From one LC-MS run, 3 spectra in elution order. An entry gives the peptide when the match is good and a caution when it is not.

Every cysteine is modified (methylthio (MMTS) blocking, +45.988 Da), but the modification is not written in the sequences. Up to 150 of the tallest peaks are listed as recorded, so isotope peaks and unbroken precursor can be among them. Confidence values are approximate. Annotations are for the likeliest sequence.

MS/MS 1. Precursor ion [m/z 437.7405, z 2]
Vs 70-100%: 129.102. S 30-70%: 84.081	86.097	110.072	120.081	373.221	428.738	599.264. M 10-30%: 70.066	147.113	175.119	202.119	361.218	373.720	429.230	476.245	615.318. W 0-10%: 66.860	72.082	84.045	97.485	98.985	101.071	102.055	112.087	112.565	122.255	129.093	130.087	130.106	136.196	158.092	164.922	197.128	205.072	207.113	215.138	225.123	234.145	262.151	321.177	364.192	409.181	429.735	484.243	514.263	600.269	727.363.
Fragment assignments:
mz,ion
175.119,y1 +R
262.151,y2 +S
361.218,y3 +V
476.245,y4 +D
373.221,y6++ +IR
514.263,b4
158.092,y1-NH3
615.318,y5-NH3
225.123,b2-H2O
102.055,a1
215.138,a2
428.738,prec-H2O++
429.230,prec-NH3++
72.082,imm(V)
84.045,imm(E-H2O)
86.097,imm(L/I)
112.087,imm(R-NH3)
373.720,y6++ M+1
429.735,prec-NH3++ M+1
First choice: EIRDVSR
Certainty: probable
Calculated mass: 873.4668 Da
Residues whose order the peaks leave open: I2-R3

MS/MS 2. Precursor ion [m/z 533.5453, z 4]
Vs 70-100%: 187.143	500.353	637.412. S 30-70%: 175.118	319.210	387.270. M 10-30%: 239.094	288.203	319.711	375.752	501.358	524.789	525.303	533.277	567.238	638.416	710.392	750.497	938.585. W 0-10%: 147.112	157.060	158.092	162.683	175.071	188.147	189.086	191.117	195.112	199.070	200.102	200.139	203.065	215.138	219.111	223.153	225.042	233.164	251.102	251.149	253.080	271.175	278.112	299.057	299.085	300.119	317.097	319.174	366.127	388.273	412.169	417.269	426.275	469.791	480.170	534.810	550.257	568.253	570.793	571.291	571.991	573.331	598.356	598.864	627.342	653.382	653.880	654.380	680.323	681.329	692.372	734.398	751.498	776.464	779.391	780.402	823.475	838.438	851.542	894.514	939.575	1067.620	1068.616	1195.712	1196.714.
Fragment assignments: none made
First choice: none found

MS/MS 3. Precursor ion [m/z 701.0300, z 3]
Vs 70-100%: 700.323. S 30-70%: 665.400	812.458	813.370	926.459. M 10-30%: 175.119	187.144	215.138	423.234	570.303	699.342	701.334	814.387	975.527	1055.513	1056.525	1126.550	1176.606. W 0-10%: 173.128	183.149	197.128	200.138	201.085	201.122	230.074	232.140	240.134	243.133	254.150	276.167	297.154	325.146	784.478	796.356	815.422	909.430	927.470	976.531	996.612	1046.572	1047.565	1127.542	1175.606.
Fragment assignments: none made
First choice: unknown

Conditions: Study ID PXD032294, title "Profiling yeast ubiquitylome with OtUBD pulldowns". Organism of origin: Saccharomyces cerevisiae. The digestion used trypsin. Which instrument? Q Exactive.